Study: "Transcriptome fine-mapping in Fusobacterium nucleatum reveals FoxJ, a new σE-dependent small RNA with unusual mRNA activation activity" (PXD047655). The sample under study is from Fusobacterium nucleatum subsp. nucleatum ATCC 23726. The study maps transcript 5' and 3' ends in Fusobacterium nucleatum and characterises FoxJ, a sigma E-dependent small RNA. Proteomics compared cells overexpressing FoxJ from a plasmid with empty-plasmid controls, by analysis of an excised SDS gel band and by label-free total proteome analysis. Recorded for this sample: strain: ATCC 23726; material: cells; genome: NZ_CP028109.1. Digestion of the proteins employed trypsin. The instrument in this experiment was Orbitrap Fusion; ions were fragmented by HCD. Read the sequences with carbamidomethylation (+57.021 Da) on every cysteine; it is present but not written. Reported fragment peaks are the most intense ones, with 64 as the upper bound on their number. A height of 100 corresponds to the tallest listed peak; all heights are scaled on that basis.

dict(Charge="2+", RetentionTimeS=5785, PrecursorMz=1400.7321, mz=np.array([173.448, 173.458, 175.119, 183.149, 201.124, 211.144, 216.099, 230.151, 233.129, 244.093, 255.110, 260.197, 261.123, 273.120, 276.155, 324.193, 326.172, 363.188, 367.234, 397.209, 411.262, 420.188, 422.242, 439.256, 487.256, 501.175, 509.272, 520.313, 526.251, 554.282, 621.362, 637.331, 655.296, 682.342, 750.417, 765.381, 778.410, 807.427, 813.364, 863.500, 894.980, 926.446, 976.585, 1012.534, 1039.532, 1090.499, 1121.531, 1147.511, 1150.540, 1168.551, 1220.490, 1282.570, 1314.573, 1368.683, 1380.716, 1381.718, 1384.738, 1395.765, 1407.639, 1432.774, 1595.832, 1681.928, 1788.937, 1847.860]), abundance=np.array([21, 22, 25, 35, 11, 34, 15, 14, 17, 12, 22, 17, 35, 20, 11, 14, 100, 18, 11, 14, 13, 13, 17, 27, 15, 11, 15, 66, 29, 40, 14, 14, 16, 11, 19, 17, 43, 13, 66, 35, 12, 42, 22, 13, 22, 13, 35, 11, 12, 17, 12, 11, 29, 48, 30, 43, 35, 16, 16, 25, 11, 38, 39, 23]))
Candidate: TKPIDIDGATPPINSQLIIGTEYSEK (90%)
PTMs: none
Theoretical neutral mass: 2799.4542 Da
Precursor mass error: -1.6 ppm
Explained intensity: 18%
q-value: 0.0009
Protein match: Outer membrane autotransporter barrel domain protein (HMPREF0397_0489, D5RBA4)
Organism: Fusobacterium nucleatum
Measured neutral mass: 2799.450 Da
Order taken from the database: T1-K2, P3-T10, P11-L17, G20-T21, E25-K26
Explained peaks: b2 at 230.151 | y2 at 276.155 | y3 at 363.188 | y4 at 526.251 | y5 at 655.296 | y7 at 813.364 | y16^2+ at 894.980 | y8 at 926.446 | b10 at 1012.534 | y9 at 1039.532 | y16 at 1788.937